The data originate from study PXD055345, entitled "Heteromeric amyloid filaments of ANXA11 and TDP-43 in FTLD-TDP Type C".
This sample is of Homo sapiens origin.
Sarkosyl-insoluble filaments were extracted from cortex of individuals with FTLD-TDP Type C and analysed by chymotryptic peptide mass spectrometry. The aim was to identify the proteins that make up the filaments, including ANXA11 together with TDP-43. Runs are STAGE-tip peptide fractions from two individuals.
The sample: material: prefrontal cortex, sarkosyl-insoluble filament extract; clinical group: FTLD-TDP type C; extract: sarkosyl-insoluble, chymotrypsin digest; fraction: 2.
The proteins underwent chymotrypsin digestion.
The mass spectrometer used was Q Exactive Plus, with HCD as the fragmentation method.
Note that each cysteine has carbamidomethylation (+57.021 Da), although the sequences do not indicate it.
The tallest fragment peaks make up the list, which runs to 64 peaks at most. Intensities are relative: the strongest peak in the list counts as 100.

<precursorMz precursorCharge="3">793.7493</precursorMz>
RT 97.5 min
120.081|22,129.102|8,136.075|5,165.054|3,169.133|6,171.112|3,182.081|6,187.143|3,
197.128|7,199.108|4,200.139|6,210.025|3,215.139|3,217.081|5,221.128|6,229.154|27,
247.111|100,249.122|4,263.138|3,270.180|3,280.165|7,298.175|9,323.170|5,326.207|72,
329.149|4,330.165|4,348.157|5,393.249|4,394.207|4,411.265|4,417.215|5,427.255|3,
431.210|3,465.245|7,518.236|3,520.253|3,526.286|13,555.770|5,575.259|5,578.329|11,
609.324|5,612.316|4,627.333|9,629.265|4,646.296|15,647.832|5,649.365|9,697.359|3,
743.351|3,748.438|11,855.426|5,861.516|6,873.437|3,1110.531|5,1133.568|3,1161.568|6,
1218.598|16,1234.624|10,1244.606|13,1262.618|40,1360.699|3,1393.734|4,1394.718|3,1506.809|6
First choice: AGKNSGMPPGAAAIAVLPVTLDTPM (90%)
Mods: none; Chemical formula: C104H175N27O32S2; Mass error: -3.2 ppm; Matched intensity: 43%; Protein's organism: Homo sapiens
What each peak is:
* 247.111 = y2
* 348.157 = y3
* 873.437 = y8
* 646.296 = b7
* 743.351 = b8
* 520.253 = b12++
* 1110.531 = b13
* 555.770 = b13++
* 612.316 = b14++
* 647.832 = b15++
* 1393.734 = b16
* 697.359 = b16++
* 1506.809 = b17
* 855.426 = y8-H2O
* 120.081 = b3-H2O++
* 249.122 = b6-H2O++
* 629.265 = b7-NH3
* 280.165 = int PVT-H2O
* 298.175 = int PVT
* 323.170 = int PPGA
* 330.165 = int TLD
* 394.207 = int PPGAA
* 431.210 = int TLDT
* 465.245 = int PPGAAA
* 526.286 = int PVTLD
* 627.333 = int PVTLDT